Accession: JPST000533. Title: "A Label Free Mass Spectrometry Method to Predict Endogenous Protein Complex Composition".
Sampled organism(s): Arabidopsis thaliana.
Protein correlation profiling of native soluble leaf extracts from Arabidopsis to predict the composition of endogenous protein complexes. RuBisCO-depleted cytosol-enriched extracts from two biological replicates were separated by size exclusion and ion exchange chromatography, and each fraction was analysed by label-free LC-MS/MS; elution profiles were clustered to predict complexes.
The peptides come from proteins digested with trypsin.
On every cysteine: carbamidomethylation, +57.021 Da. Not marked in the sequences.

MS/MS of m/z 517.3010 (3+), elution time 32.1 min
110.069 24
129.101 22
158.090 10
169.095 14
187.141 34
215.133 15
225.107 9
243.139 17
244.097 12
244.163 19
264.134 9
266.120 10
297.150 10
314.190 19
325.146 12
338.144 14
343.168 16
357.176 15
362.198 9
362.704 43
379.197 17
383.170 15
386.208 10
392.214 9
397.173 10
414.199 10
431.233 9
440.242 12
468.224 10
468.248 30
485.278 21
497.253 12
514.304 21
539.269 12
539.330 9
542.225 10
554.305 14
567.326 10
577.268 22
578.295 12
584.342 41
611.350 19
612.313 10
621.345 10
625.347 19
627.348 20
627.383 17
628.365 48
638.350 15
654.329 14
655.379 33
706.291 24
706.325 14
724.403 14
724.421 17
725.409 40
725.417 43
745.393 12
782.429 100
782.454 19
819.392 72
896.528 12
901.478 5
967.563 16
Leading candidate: KIENVAIGPNNRPK
Estimated probability: 99%
Modified residues: none | Elemental formula: C67H116N22O20 | Mass error: +4.9 ppm | Intensity explained: 37% | Bonds covered: 8 of 13 | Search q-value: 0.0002 | Observed mass: 1548.881 Da | Residues the ladder does not order: K1-N4, N11-R12, P13-K14
Peak labels: 244.163 y2 | 514.304 y4 | 628.365 y5 | 725.409 y6 | 782.429 y7 | 485.278 b4 | 243.139 b4^2 | 584.342 b5 | 655.379 b6 | 129.101 y1-H2O | 468.248 b4-NH3 | 638.350 b6-NH3 | 627.383 a6 | 357.176 internal-IEN | 383.170 internal-GPNN | 414.199 internal-ENVA